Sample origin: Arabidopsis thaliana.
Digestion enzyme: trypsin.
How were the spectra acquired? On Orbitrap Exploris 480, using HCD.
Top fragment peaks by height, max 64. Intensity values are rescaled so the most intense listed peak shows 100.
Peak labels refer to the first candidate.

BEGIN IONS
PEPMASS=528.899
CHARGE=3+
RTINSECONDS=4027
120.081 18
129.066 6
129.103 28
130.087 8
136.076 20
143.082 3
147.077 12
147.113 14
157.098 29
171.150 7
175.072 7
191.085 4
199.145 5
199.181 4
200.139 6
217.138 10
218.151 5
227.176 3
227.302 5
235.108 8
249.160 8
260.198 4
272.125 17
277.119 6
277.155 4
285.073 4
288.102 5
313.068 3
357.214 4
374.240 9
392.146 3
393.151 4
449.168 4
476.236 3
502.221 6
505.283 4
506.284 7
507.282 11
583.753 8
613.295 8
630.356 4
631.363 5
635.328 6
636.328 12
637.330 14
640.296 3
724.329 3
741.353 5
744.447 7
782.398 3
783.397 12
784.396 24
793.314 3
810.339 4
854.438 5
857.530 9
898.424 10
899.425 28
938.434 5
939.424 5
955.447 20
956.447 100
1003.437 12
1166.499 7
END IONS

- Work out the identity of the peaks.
  129.103 y1-18; 130.087 y1-17; 136.076 imm(Y); 147.077 a2; 147.113 y1; 175.072 b2; 200.139 y2-18; 218.151 y2; 288.102 b3-18; 476.236 y4; 502.221 y8^2+; 583.753 y9^2+; 613.295 y5; 640.296 y10^2+; 724.329 y6-17; 741.353 y6; 854.438 y7; 1003.437 y8; 1166.499 y9

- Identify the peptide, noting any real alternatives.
  SSMLYC(mmts)IQHEEAK
ID confidence: 99%

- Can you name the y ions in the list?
  y1, y2, y4, y5, y6, y7, y8, y9 and y10.